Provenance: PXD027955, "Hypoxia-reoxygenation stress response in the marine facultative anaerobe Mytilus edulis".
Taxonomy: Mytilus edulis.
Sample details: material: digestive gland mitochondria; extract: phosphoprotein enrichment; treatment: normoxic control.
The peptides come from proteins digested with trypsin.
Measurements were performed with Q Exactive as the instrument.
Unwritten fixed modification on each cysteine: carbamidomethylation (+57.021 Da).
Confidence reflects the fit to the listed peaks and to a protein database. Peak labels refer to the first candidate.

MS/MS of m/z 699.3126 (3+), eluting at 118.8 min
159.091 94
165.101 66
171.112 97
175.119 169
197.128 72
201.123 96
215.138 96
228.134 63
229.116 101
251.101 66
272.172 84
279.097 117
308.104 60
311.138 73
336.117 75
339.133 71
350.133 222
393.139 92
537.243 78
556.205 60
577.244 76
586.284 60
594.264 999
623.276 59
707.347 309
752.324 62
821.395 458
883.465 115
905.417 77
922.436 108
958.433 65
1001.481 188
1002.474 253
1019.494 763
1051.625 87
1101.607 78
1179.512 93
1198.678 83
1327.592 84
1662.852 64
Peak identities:
mz,ion
171.112,int. LG
175.119,y1
197.128,int. LT-18
215.138,int. LT
228.134,int. NL
308.104,int. FC
336.117,b3
393.139,b4
537.243,y4
556.205,b5
594.264,y5
707.347,y6
752.324,b7-18
821.395,y7
905.417,y8-17
922.436,y8
1001.481,y9-18
1019.494,y9
1179.512,y10
Ranked matches:
  DGYGYLTFCPTNLGTTCR [high, 99%]
Formula: C90H134N24O30S2
Bond coverage: 11 of 17
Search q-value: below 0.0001
Order not shown by the fragments: D1-Y3, L6-F8, T15-C17